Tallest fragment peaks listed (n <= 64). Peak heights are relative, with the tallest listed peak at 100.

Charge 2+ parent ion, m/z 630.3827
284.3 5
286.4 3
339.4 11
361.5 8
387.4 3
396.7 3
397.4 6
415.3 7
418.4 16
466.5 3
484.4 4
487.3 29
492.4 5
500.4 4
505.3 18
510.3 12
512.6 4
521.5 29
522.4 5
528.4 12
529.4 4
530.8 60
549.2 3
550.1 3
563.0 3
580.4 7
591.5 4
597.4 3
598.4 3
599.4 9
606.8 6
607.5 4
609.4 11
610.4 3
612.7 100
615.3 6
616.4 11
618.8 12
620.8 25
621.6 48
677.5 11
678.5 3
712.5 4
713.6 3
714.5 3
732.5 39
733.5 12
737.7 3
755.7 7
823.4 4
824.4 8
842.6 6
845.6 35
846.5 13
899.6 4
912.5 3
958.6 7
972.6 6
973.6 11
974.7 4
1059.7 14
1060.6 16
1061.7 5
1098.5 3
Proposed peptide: VTTILVQSGTLK - very strong
Modified residues: none; Formula: C56H102N14O18; Monoisotopic mass: 1258.7497 Da; Precursor mass error: +0.9 ppm; Bonds covered: 7 of 11; Neutral mass: 1258.751 Da
Interpreted peaks:
284.3 5 b3-H2O
286.4 3 ?
339.4 11 ?
361.5 8 y3
387.4 3 a4
396.7 3 ?
397.4 6 b4-H2O
415.3 7 b4
418.4 16 y4
466.5 3 ?
484.4 4 ?
487.3 29 y5-H2O
492.4 5 ?
500.4 4 a5
505.3 18 y5
510.3 12 b5-H2O
512.6 4 ?
521.5 29 y10-H2O^2
522.4 5 ?
528.4 12 b5
529.4 4 b5+i
530.8 60 y10^2
549.2 3 ?
550.1 3 ?
563.0 3 ?
580.4 7 ?
591.5 4 ?
597.4 3 ?
598.4 3 ?
599.4 9 ?
606.8 6 ?
607.5 4 ?
609.4 11 b6-H2O
610.4 3 b6-H2O+i
612.7 100 ?
615.3 6 ?
616.4 11 y6-NH3
618.8 12 ?
620.8 25 ?
621.6 48 p-H2O^2
677.5 11 ?
678.5 3 ?
712.5 4 ?
713.6 3 ?
714.5 3 ?
732.5 39 y7
733.5 12 y7+i
737.7 3 ?
755.7 7 ?
823.4 4 ?
824.4 8 ?
842.6 6 b8
845.6 35 y8
846.5 13 y8+i
899.6 4 b9
912.5 3 ?
958.6 7 y9
972.6 6 a10
973.6 11 ?
974.7 4 ?
1059.7 14 y10
1060.6 16 ?
1061.7 5 ?
1098.5 3 ?

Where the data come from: The study's record names Bathymodiolus thermophilus and Bathymodiolus azoricus. Recorded for this sample: material: gill tissue. Digestion of the proteins employed trypsin. Fragments were measured at unit resolution, so match them within 0.5 m/z.